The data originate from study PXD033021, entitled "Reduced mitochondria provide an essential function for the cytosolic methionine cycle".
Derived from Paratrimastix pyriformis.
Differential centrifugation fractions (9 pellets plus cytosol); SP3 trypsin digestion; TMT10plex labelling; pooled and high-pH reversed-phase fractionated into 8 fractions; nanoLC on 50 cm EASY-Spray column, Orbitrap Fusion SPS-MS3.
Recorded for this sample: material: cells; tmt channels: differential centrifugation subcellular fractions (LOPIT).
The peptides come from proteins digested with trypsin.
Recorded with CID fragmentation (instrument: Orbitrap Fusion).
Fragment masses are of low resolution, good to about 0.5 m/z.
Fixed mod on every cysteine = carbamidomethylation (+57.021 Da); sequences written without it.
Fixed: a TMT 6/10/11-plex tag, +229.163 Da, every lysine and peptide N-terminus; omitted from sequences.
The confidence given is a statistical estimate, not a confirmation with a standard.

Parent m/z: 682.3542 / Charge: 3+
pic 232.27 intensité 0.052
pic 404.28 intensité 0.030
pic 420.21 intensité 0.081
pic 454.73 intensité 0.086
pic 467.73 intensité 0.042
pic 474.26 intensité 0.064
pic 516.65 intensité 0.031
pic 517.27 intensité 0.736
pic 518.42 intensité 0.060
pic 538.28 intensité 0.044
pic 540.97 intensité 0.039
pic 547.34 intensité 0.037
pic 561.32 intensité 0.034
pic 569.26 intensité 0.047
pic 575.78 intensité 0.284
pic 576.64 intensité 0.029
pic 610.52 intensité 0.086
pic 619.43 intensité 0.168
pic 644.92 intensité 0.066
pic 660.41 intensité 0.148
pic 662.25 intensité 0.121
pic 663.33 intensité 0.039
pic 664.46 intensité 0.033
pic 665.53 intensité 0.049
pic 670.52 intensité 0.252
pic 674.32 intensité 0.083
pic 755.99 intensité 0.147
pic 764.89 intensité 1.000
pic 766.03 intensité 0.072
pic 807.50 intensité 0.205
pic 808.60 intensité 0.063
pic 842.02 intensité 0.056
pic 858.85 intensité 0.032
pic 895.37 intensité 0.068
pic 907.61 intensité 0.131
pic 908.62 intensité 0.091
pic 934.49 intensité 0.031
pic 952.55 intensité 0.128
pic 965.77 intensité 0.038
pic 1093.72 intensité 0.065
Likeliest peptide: LAFVFTGQGSQYPGMGR
Posterior probability: 99%
Theoretical neutral mass: 2044.0403 Da
Intensity explained: 82%
Bonds covered: 12 of 16
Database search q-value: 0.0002
Protein: Narbonolide/10-deoxymethynolide synthase PikA1 (PAPYR_8948, A0ABQ8U9J5)
Residues: 1529-1545
Stretches of unproven order: L1-F3, Q11-Y12, G16-R17
Fragment matches: 232.27 y2+ | 420.21 y4+ | 454.73 b6++ | 467.73 y9-H2O++ | 517.27 y5+ | 518.42 y5+ 13C | 540.97 y10++ | 547.34 b8++ | 561.32 b3+ | 569.26 y11++ | 575.78 b9++ | 610.52 b10-H2O++ | 619.43 b10++ | 660.41 b4+ | 662.25 y6-H2O+ | 674.32 b11-H2O++ | 755.99 b12-H2O++ | 764.89 b12++ | 807.50 b5+ | 842.02 b14++ | 895.37 y8+ | 907.61 b15++ | 934.49 y9-H2O+ | 952.55 y9+ | 965.77 b7+ | 1093.72 b8+